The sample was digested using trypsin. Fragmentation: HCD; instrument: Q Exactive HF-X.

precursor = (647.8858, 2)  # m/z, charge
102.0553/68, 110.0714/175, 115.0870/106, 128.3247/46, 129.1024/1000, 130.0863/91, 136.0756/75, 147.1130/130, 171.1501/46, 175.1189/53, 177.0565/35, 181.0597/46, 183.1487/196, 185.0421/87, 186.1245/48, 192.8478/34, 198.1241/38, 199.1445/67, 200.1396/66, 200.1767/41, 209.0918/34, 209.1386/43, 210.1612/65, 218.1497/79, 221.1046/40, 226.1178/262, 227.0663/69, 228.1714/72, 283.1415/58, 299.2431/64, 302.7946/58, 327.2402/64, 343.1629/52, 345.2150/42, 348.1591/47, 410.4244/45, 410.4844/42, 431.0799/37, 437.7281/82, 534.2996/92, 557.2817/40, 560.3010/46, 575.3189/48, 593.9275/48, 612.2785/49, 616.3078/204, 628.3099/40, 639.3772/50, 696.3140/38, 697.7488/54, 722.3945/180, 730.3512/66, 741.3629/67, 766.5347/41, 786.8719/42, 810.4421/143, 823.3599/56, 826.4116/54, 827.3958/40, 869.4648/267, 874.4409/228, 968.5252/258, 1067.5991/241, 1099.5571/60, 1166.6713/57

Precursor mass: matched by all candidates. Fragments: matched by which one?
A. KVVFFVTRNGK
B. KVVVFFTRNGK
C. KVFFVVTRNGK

The answer is B. Matched b and y ions: 8 for A, 10 for B and 6 for C.

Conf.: 0.99
Fragment ions: 129.1024: y1-H2O, 130.0863: y1-NH3, 147.1130: y1, 186.1245: y2-H2O, 200.1767: a2, 210.1612: b2-H2O, 228.1714: b2, 299.2431: a3, 327.2402: b3, 534.2996: y9^2+, 575.3189: y5, 639.3772: p-NH3^2+, 722.3945: y6, 869.4648: y7, 968.5252: y8, 1067.5991: y9, 1166.6713: y10